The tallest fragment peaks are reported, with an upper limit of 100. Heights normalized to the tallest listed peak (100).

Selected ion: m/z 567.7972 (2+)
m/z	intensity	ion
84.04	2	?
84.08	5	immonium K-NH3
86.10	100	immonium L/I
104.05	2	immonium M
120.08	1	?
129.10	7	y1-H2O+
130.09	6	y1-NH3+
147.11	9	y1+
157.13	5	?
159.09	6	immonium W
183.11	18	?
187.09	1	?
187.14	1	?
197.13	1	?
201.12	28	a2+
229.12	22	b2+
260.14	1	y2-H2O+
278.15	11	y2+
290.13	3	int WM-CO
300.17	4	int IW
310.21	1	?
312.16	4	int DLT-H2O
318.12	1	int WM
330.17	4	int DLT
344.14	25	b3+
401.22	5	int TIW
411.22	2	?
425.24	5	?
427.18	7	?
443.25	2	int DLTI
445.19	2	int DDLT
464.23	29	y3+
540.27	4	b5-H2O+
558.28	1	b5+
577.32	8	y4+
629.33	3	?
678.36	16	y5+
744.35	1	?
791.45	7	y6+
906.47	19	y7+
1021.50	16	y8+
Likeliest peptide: LDDLTIWMK (firm, 99%)
PTMs: none
Precursor mass error: +0.7 ppm
Matched intensity: 87%
Bond coverage: 8 of 8
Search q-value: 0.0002
Order taken from the database: none

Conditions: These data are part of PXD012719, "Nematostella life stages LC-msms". The specimen is from Nematostella vectensis. The peptides come from proteins digested with trypsin. Analysis was carried out on Q Exactive. Fragment m/z values are singly charged equivalents where a charge could be assigned, and as recorded otherwise.